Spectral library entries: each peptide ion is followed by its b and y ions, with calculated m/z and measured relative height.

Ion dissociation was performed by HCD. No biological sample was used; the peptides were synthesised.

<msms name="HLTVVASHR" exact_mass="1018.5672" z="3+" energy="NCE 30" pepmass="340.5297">
<mass_to_charge>569.315 550.335 470.247 451.266 399.210 352.198 312.178 251.150 235.627 200.109 175.119 156.593</mass_to_charge>
<height>25 9 100 41 61 40 19 60 8 11 36 8</height>
<ann>"y5" "b5" "y4" "b4" "y3" "b3" "y2" "b2" "y4++" "y3++" "y1" "y2++"</ann>
</msms>

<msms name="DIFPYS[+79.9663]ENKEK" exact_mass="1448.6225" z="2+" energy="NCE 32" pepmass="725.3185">
<mass_to_charge>1221.519 1074.450 814.334 647.336 611.263 537.729 518.293 404.250 376.187 276.155 229.118 147.113</mass_to_charge>
<height>8 49 11 10 43 84 11 8 12 7 100 12</height>
<ann>"y9" "y8" "y6" "y5" "y9++" "y8++" "y4" "y3" "b3" "y2" "b2" "y1"</ann>
</msms>

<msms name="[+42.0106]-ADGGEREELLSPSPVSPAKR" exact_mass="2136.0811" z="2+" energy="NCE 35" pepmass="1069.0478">
<mass_to_charge>1962.977 1666.792 1579.760 1509.827 1383.639 1380.785 1251.742 1199.554 1138.658 1112.522 1025.574 1012.524 999.438 955.010 938.542 926.500 886.354 841.489 833.468 757.311 754.457 628.269 600.281 558.336 472.167 471.304 343.125 303.214 286.103 229.082 175.119</mass_to_charge>
<height>3 2 2 3 3 4 8 6 7 6 15 3 3 100 17 1 8 2 11 2 6 4 2 5 2 8 4 2 3 1 38</height>
<ann>"b19" "b16" "b15" "y14" "b13" "y13" "y12" "b11" "y11" "b10" "y10" "y19++" "b9" "y18++" "y9" "y17++" "b8" "y8" "y15++" "b7" "y7" "b6" "b11++" "y5" "b5" "y4" "b4" "y2" "b3" "b2" "y1"</ann>
</msms>

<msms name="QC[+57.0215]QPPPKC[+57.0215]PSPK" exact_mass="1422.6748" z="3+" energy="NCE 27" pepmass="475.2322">
<mass_to_charge>1007.534 910.482 813.429 716.376 648.315 639.292 588.281 568.300 514.208 504.271 455.744 428.250 417.155 407.218 289.096 244.166 147.113</mass_to_charge>
<height>3 5 13 3 5 3 6 4 2 100 42 6 2 9 9 10 2</height>
<ann>"y9" "y8" "y7" "y6" "y11++" "b11++" "y5" "y10++" "b4" "y9++" "y8++" "y4" "b3" "y7++" "b2" "y2" "y1"</ann>
</msms>

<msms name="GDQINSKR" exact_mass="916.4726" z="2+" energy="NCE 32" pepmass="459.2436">
<mass_to_charge>745.432 617.373 504.289 430.733 414.198 390.246 373.219 309.190 303.214 301.114 252.648 175.119 173.056</mass_to_charge>
<height>16 68 100 6 2 22 9 2 6 29 2 31 25</height>
<ann>"y6" "y5" "y4" "y7++" "b4" "y3" "y6++" "y5++" "y2" "b3" "y4++" "y1" "b2"</ann>
</msms>

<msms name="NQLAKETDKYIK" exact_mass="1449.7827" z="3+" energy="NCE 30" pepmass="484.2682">
<mass_to_charge>896.472 767.430 668.877 666.382 604.848 551.355 548.306 512.787 448.740 384.219 356.193 260.197 243.109 147.113</mass_to_charge>
<height>22 11 14 13 100 9 63 28 8 12 15 10 42 23</height>
<ann>"y7" "y6" "y11++" "y5" "y10++" "y4" "y9++" "y8++" "y7++" "y6++" "b3" "y2" "b2" "y1"</ann>
</msms>

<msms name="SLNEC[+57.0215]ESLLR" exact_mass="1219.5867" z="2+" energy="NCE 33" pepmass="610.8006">
<mass_to_charge>1046.482 1020.478 933.398 906.435 820.314 777.392 617.362 567.285 510.743 488.319 444.209 401.287 389.200 315.166 288.203 201.123 175.119</mass_to_charge>
<height>3 100 11 48 4 86 41 1 6 38 7 10 4 12 17 43 32</height>
<ann>"b9" "y8" "b8" "y7" "b7" "y6" "y5" "y9++" "y8++" "y4" "b4" "y3" "y6++" "b3" "y2" "b2" "y1"</ann>
</msms>

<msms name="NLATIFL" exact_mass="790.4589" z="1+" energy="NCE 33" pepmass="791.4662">
<mass_to_charge>660.372 513.303 400.219 299.171 279.170 228.134</mass_to_charge>
<height>3 4 46 47 32 100</height>
<ann>"b6" "b5" "b4" "b3" "y2" "b2"</ann>
</msms>

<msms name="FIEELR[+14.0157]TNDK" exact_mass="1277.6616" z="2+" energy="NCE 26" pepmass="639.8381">
<mass_to_charge>1132.563 1131.600 1018.516 1017.536 903.493 889.474 802.446 760.431 647.347 632.329 566.304 519.245 509.762 477.230 445.241 390.202 380.719 376.183 262.140 261.160 147.113</mass_to_charge>
<height>29 4 100 8 3 25 6 19 12 4 35 10 48 7 5 10 1 3 7 35 15</height>
<ann>"b9" "y9" "y8" "b8" "b7" "y7" "b6" "y6" "y5" "b5" "y9++" "b4" "y8++" "y4" "y7++" "b3" "y6++" "y3" "y2" "b2" "y1"</ann>
</msms>

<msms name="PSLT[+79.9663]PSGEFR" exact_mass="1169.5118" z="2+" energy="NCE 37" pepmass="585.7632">
<mass_to_charge>692.336 595.283 508.251 451.230 346.672 322.187 185.092 175.119</mass_to_charge>
<height>100 17 9 4 7 27 38 27</height>
<ann>"y6" "y5" "y4" "y3" "y6++" "y2" "b2" "y1"</ann>
</msms>

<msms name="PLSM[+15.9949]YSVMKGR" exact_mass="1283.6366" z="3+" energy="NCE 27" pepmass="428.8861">
<mass_to_charge>840.440 794.375 695.307 677.376 608.275 594.299 590.344 537.757 494.241 491.276 445.212 420.723 360.235 339.192 298.176 295.676 246.142 232.140 211.144 180.621 175.119</mass_to_charge>
<height>28 3 6 28 8 53 27 100 16 61 11 14 31 4 4 4 12 16 18 2 7</height>
<ann>"y7" "b7" "b6" "y6" "b5" "y10++" "y5" "y9++" "y8++" "y4" "b4" "y7++" "y3" "y6++" "b3" "y5++" "y4++" "y2" "b2" "y3++" "y1"</ann>
</msms>